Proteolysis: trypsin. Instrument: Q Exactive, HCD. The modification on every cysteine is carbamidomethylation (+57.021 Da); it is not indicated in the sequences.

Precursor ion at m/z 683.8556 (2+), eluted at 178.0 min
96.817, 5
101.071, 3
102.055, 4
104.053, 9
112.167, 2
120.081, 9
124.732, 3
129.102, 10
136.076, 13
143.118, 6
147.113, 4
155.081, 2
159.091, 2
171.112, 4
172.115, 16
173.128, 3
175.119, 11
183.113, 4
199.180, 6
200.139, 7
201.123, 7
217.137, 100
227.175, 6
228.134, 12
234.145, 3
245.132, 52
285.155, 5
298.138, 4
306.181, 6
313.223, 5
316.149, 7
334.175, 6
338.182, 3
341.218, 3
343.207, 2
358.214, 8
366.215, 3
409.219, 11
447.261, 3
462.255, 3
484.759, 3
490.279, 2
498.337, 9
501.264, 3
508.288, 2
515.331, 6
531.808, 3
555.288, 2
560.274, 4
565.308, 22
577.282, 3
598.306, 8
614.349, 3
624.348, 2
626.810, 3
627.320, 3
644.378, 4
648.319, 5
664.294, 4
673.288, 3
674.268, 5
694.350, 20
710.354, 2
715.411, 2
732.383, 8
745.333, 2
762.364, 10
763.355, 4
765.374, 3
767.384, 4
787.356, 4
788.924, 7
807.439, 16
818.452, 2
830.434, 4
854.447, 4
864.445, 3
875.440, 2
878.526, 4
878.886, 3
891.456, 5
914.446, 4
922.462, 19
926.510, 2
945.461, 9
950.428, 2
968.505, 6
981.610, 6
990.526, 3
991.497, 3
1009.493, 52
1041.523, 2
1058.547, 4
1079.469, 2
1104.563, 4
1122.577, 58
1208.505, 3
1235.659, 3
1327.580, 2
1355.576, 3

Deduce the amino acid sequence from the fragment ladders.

Taking the precursor at m/z 683.8556 with its charge of 2+, we get a neutral mass of 1365.697 Da.

From the C-terminus, the y series, with water plus one proton (19.018) as its origin:
y1 175.119: +156.101 = R
y2 338.182: +163.063 = Y
y3 409.219: +71.037 = A
y4 508.288: +99.069 = V
y5 565.308: +57.020 = G
y6 694.350: +129.042 = E
y7 807.439: +113.089 = L/I
y8 922.462: +115.023 = D
y9 1009.493: +87.031 = S
y10 1122.577: +113.084 = L/I
y11 1235.659: +113.082 = L/I
What is left from the last y ion to MH+: 131.04 = M

We read the b series from the N-terminus, starting from a proton (1.007):
b2 245.132: +244.125 = a gap that could be F + P, or L/I + M
b3 358.214: +113.082 = L/I
b5 560.274: +202.060 = a gap that could be A + M, or D + S

MILSDLEGVAYR is the matched peptide, and its calculated mass is 1365.696 Da. The masses do not tell L from I, so that choice is not read from the ladders.

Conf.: confident, 99%
Interpreted peaks: 175.119 (y1) | 338.182 (y2) | 409.219 (y3) | 508.288 (y4) | 565.308 (y5) | 694.350 (y6) | 807.439 (y7) | 922.462 (y8) | 1009.493 (y9) | 1122.577 (y10) | 1235.659 (y11) | 245.132 (b2) | 358.214 (b3) | 560.274 (b5) | 490.279 (y4-H2O) | 1104.563 (y10-H2O) | 217.137 (a2) | 143.118 (int. VA-CO) | 171.112 (int. VA) | 173.128 (int. LS-CO) | 183.113 (int. LS-H2O) | 199.180 (int. IL-CO) | 201.123 (int. LS) | 227.175 (int. IL) | 228.134 (int. GVA) | 298.138 (int. LSD-H2O) | 316.149 (int. LSD) | 334.175 (int. VAY) | 102.055 (imm(E)) | 104.053 (imm(M)) | 136.076 (imm(Y))